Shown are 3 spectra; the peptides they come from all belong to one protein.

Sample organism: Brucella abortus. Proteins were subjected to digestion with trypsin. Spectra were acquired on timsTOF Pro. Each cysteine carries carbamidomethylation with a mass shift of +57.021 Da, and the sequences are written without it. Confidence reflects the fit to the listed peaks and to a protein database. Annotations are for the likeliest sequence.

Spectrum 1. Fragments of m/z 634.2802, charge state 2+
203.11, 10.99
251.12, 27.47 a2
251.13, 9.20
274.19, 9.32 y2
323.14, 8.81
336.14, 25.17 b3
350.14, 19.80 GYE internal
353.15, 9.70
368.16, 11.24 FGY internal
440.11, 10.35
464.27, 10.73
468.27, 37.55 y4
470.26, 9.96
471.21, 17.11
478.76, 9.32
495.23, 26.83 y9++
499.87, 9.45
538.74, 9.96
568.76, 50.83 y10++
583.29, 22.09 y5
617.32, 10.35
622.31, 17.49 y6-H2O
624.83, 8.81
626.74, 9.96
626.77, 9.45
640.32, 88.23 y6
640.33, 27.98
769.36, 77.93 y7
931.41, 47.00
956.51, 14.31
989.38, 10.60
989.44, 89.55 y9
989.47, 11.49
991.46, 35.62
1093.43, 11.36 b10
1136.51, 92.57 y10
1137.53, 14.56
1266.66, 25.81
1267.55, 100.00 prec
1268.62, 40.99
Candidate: MFGYEGDGHVR 99%

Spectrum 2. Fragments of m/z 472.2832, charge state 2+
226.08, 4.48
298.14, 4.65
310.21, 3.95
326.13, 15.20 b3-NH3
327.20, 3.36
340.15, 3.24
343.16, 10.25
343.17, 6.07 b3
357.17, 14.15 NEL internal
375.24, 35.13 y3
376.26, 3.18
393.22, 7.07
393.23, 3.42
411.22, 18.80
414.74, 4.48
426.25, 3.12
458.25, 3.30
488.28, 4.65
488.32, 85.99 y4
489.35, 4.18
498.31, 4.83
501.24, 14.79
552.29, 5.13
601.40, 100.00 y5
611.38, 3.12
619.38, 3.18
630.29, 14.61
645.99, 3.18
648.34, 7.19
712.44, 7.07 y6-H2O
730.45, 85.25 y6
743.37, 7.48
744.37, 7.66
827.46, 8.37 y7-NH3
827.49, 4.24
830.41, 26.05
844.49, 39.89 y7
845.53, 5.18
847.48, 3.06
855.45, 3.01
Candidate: VNELILSR 99%

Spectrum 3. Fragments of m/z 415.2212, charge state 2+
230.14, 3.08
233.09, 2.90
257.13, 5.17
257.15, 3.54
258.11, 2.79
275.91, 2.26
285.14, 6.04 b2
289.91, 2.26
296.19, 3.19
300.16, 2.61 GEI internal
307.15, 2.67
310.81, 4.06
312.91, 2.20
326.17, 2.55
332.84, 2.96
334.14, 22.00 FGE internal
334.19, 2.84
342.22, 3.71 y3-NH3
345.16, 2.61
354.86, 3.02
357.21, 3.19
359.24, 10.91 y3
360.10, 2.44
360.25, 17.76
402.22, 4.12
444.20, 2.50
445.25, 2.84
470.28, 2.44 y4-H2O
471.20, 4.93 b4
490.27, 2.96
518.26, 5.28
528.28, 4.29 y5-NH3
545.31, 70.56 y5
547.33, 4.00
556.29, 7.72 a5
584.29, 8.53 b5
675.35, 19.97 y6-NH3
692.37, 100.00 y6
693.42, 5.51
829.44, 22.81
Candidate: HFGEIAR 99%

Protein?
Octaprenyl diphosphate synthase (BruAb1_0424, Q57EW4).

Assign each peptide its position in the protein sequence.
VNELILSR (31-38), MFGYEGDGHVR (72-82), HFGEIAR (305-311).

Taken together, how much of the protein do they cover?
That is 26 of 338 residues, so 8%.